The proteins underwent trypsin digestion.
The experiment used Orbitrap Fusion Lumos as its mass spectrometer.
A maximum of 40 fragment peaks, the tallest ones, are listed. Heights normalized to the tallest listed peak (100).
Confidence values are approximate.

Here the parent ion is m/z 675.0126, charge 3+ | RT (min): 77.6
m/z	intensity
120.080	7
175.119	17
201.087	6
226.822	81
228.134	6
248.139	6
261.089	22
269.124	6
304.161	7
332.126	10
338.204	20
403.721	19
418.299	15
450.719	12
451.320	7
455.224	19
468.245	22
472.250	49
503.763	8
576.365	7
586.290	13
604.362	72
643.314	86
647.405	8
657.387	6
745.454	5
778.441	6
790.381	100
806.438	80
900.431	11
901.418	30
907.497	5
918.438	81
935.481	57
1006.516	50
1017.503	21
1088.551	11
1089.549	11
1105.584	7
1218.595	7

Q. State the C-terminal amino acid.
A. Arginine, R.

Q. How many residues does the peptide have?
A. 16 residues in total.

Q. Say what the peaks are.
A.
120.080: imm(F)
175.119: y1
201.087: int EA
228.134: int VQ
261.089: int MQ[Deamidated]
269.124: int GNP
304.161: y2
332.126: int EAM
418.299: b1
450.719: y8-H2O²⁺
455.224: y4-NH3
472.250: y4
576.365: a3
586.290: y5
604.362: b3
643.314: y6
657.387: b4-H2O
778.441: a5
790.381: y7
806.438: b5
900.431: y8-H2O
901.418: y8-NH3
918.438: y8
935.481: b6
1006.516: b7
1017.503: y9
1088.551: y10
1089.549: y10 isotope
1105.584: b8

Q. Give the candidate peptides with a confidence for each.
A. [TMTpro]-LGEAMQ[Deamidated]AVQFGNPAER
ID confidence: firm, 99%

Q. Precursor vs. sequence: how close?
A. theoretical_mz=675.0128; error=-0.3 ppm.

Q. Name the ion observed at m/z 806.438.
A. The m/z 806.438 peak is b5, meaning the first 5 residues (LGEAM), charge 1+.